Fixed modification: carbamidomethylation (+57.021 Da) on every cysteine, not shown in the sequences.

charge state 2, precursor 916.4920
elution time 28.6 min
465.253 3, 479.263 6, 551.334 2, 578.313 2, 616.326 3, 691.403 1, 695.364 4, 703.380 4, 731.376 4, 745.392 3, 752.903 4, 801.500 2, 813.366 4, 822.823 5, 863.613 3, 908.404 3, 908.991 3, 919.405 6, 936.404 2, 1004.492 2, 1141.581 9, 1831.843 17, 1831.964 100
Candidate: VIDHLLHATETEAVQR
Est. probability: 0.90
Modifications: none; Elemental formula: C79H130N24O26; Mass error: +5.8 ppm; Protein match: GntR-family transcriptional regulator (CCNA_02904, A0A0H3CAZ4); Location: 216-231; Taxon: Caulobacter vibrioides; Measured neutral mass: 1830.969 Da; Order not fixed by the main ion series: V1-D3, A8-E10, T11-R16
Interpreted peaks: 703.380 -> y6, 1004.492 -> y9, 1141.581 -> y10, 752.903 -> y13++, 465.253 -> b4, 691.403 -> b6

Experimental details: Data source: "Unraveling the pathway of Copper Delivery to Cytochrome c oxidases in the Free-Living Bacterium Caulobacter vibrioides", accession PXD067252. Taxonomy: Caulobacter vibrioides NA1000. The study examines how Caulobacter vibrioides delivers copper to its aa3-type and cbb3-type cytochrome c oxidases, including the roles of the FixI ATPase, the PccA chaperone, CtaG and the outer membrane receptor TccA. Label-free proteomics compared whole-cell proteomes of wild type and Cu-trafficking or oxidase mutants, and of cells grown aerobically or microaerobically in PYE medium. Sample details: strain: NA1000; material: whole cells. The peptides come from proteins digested with trypsin. For these measurements the instrument was timsTOF Pro.